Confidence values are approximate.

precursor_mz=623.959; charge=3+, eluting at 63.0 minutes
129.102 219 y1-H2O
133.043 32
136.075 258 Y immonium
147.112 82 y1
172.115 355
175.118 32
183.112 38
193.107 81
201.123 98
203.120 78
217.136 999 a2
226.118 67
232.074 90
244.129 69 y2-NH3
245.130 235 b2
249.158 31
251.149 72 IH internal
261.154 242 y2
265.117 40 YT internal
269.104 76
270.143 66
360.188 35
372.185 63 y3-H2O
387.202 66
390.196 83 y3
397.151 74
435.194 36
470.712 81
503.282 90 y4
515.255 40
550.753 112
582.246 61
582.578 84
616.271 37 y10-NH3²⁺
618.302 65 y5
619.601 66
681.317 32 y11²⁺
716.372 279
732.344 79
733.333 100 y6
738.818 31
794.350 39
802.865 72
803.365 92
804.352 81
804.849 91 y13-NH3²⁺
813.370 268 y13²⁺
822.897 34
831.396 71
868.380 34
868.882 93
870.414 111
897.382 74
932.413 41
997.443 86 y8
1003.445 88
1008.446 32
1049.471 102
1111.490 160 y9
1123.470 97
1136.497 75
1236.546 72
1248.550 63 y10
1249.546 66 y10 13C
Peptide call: MLYTIHNTYDDIENK
Estimated confidence: almost certain
Lower-ranked matches: nothing close
Mods: none | Chemical formula: C82H124N20O28S | Share of listed intensity explained: 51% | Protein: rRNA N(6)-adenosine-methyltransferase METTL5 (METTL5, Q9NRN9) | Location: 39-53 | Protein's organism: Homo sapiens | Stretches of unproven order: M1-L2, Y3-T4, T8-Y9

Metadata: Species: Homo sapiens. Experimental condition: strain: K562; treatment: none (nuclear proteome); extract: nuclear extract, FASP digest; method: label-free, SAX fractionation; fraction: SAX pH 4. Precursors were fragmented using HCD.